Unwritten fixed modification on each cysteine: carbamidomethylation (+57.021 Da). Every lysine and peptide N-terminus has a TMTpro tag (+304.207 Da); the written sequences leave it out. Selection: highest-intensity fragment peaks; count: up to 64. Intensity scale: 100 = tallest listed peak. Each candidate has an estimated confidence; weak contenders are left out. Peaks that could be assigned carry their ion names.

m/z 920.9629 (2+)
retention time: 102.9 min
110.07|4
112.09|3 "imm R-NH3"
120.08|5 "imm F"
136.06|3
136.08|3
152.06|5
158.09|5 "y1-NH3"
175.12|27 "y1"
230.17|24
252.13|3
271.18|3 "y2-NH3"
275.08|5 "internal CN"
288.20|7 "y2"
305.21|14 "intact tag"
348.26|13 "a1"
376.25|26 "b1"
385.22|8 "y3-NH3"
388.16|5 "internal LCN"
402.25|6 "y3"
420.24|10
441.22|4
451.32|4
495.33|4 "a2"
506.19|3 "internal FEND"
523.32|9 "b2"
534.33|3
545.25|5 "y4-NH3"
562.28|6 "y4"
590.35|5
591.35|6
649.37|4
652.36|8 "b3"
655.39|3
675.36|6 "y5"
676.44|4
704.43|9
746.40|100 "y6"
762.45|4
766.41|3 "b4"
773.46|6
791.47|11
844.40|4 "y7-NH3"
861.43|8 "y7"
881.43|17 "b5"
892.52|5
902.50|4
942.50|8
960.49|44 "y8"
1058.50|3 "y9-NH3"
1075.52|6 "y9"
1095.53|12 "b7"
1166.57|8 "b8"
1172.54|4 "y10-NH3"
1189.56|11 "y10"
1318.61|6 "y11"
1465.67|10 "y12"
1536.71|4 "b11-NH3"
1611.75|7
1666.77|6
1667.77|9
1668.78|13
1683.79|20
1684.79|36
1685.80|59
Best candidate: AFENDVDALCNLR (confidence 99%)
Chemical formula: C72[13C]7H126N20[15N]2O26S; Precursor error: +0.1 ppm; Bonds covered: 12 of 12; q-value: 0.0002; Protein: Propionyl-CoA carboxylase beta chain, mitochondrial (PCCB, P05166); Observed mass: 1839.911 Da; Order taken from the database: none

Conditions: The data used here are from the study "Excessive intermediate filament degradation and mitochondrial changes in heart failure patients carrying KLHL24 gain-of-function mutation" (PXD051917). This sample is of Homo sapiens origin. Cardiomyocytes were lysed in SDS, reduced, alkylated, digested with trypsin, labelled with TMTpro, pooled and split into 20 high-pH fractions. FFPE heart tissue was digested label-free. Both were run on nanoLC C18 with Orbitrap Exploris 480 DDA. Protein cleavage by trypsin. The spectra come from Orbitrap Exploris 480, and fragmentation was by HCD.